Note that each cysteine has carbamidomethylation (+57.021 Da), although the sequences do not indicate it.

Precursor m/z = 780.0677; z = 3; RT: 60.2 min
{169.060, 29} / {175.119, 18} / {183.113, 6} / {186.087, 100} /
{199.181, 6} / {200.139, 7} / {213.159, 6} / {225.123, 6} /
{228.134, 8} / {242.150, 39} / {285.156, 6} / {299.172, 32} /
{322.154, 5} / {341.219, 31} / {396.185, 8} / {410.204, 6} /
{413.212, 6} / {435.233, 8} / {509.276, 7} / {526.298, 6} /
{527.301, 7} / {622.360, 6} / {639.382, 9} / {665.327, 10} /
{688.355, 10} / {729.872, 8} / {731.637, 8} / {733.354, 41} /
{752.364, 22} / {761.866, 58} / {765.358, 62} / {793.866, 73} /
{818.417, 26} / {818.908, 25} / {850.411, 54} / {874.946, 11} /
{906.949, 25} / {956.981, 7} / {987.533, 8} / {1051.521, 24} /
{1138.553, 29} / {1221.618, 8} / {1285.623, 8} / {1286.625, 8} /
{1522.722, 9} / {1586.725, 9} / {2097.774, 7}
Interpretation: GQIQVILGPM[Oxidation]FSGK[GG]STELM[Oxidation]R (prob. 0.99)
Calculated monoisotopic mass: 2337.1821 Da
Explained intensity: 85%
Bond coverage: 13 of 19
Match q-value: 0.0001
Taxon: Mus musculus
Neutral mass: 2337.181 Da
Order not fixed by the main ion series: G1-Q2, Q4-V5, P9-M10, G13-K14, T16-L18
Interpreted peaks:
{169.060, 29} b2-NH3 / {175.119, 18} y1 / {183.113, 6} unknown / {186.087, 100} b2 /
{199.181, 6} unknown / {200.139, 7} QV-CO internal / {213.159, 6} VI internal / {225.123, 6} unknown /
{228.134, 8} QV internal / {242.150, 39} QI internal / {285.156, 6} unknown / {299.172, 32} b3 /
{322.154, 5} y2 / {341.219, 31} IQV internal / {396.185, 8} unknown / {410.204, 6} b4-NH3 /
{413.212, 6} unknown / {435.233, 8} unknown / {509.276, 7} b5-NH3 / {526.298, 6} b5 /
{527.301, 7} unknown / {622.360, 6} b6-NH3 / {639.382, 9} b6 / {665.327, 10} y5 /
{688.355, 10} unknown / {729.872, 8} unknown / {731.637, 8} unknown / {733.354, 41} y12-CH4SO 2+ /
{752.364, 22} y6 / {761.866, 58} y13-CH4SO 2+ / {765.358, 62} y12 2+ / {793.866, 73} y13 2+ /
{818.417, 26} y14-CH4SO 2+ / {818.908, 25} unknown / {850.411, 54} y14 2+ / {874.946, 11} unknown /
{906.949, 25} y15 2+ / {956.981, 7} unknown / {987.533, 8} unknown / {1051.521, 24} y8 /
{1138.553, 29} y9 / {1221.618, 8} y10-CH4SO / {1285.623, 8} y10 / {1286.625, 8} y10 M+1 /
{1522.722, 9} y13-CH4SO / {1586.725, 9} y13 / {2097.774, 7} unknown

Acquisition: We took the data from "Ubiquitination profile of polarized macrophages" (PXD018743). In terms of species, the sample is from Mus musculus. Sample conditions: material: macrophages; treatment: vehicle (PBS); extract: K-ε-GG ubiquitin remnant peptide enrichment. Protease used: trypsin. The measurements used Q Exactive as the mass spectrometer and HCD for fragmentation.